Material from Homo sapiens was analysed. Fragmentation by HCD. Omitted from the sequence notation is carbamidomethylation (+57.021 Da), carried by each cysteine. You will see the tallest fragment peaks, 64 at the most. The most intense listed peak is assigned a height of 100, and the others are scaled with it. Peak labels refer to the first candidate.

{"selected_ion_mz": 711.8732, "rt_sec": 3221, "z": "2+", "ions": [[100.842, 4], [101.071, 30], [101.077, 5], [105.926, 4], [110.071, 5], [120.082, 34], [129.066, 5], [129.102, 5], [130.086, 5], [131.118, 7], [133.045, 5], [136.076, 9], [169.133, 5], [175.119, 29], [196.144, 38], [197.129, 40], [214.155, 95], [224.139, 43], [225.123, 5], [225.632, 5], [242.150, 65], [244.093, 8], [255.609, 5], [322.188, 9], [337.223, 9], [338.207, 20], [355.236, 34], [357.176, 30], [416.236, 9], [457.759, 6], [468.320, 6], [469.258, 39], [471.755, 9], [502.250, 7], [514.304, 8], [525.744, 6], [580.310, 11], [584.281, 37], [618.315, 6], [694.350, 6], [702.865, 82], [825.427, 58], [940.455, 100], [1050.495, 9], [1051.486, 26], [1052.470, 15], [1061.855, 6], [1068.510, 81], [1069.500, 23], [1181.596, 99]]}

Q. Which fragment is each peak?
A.
ion	m/z
y7	940.455
y9	1181.596
a2	214.155
precursor-H2O++	702.865
y8	1068.510
b2	242.150
y6	825.427
b2-H2O	224.139
y3	469.258
y4	584.281
imm F	120.082
b3	355.236
LQD internal	357.176
a1	101.071
y1	175.119
y8-NH3	1051.486
b3-NH3	338.207
b5-H2O	580.310
b3-H2O	337.223
y2	322.188
y8-H2O	1050.495
QD internal	244.093
b2-NH3	225.123

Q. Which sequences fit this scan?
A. QLLQDLQDFFR (99%)